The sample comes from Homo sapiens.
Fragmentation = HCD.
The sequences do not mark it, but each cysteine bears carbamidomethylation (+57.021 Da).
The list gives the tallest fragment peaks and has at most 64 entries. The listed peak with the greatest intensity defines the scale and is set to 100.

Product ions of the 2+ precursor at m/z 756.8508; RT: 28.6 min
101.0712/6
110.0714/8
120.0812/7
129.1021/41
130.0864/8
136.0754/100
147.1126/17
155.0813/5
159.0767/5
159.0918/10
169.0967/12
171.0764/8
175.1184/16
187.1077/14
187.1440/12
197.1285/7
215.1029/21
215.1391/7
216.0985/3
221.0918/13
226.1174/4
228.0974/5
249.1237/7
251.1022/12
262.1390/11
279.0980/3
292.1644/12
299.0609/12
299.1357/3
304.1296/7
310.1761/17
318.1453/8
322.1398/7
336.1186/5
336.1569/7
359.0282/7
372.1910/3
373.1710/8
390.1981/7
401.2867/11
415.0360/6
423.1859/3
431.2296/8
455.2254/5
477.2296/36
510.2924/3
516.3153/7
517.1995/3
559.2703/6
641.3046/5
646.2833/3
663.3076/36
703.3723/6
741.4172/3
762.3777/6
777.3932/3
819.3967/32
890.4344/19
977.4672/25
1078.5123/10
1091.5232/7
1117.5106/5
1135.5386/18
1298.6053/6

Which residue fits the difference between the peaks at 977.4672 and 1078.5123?
Gap of 101.0451 observed, consistent with residue mass 101.0477 for threonine (T).

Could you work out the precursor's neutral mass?
By the relation M = (m/z − 1.00728) × 2, M is 1511.687 Da.

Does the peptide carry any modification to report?
Modifications to report: none.

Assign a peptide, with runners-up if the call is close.
VDYGTSAGVWSQDK (0.99)

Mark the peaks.
y(1) (147.1126) | y(2) (262.1390) | y(3) (390.1981) | y(4) (477.2296) | y(5) (663.3076) | y(6) (762.3777) | y(7) (819.3967) | y(8) (890.4344) | y(9) (977.4672) | y(10) (1078.5123) | y(11) (1135.5386) | y(12) (1298.6053) | b(2) (215.1029) | y(1)-H2O (129.1021) | y(1)-NH3 (130.0864) | y(3)-H2O (372.1910) | y(3)-NH3 (373.1710) | y(5)-NH3 (646.2833) | y(11)-H2O^2+ (559.2703) | a(2) (187.1077) | int. GT (159.0767) | int. SQ (216.0985) | int. YG (221.0918) | int. DY-CO (251.1022) | int. DY (279.0980) | int. YGT-H2O (304.1296) | int. YGT (322.1398) | int. DYG (336.1186) | int. WSQD (517.1995) | immonium Q (101.0712) | immonium Y (136.0754) | immonium W (159.0918)